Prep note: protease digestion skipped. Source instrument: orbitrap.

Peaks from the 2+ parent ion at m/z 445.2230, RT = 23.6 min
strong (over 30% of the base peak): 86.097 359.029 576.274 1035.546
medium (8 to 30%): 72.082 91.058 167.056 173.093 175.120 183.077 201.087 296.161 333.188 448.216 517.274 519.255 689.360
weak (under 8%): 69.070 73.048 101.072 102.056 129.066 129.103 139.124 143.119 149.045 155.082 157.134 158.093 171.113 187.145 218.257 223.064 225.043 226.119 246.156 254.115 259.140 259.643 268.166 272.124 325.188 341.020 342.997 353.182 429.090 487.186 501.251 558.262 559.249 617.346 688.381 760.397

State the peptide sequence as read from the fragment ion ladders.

The 2+ precursor at m/z 445.2230 corresponds to a neutral mass of 888.431 Da.

y ions: C-terminus first, starting mass water plus a proton (19.018):
y1 175.120: +156.102 = R
y2 246.156: +71.036 = A
y3 333.188: +87.032 = S
y4 448.216: +115.028 = D
y5 519.255: +71.039 = A
y6 576.274: +57.019 = G
y7 689.360: +113.086 = L/I
y8 760.397: +71.037 = A
Mass difference, last y ion to MH+: 129.04 = E

Calculated mass 888.430 Da; matched peptide EAIGADSAR. Telling L from I takes more than these masses.

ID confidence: high, 99%
Fragment annotation: 86.097 -> L/I immonium, 101.072 -> GA-CO internal, 102.056 -> a1, 129.066 -> GA internal, 143.119 -> IG-CO internal, 158.093 -> y1-NH3, 171.113 -> IG internal, 173.093 -> a2, 175.120 -> y1, 183.077 -> b2-H2O, 201.087 -> b2, 246.156 -> y2, 296.161 -> b3-H2O, 333.188 -> y3, 353.182 -> b4-H2O, 448.216 -> y4, 519.255 -> y5, 558.262 -> y6-H2O, 559.249 -> y6-NH3, 576.274 -> y6, 689.360 -> y7, 760.397 -> y8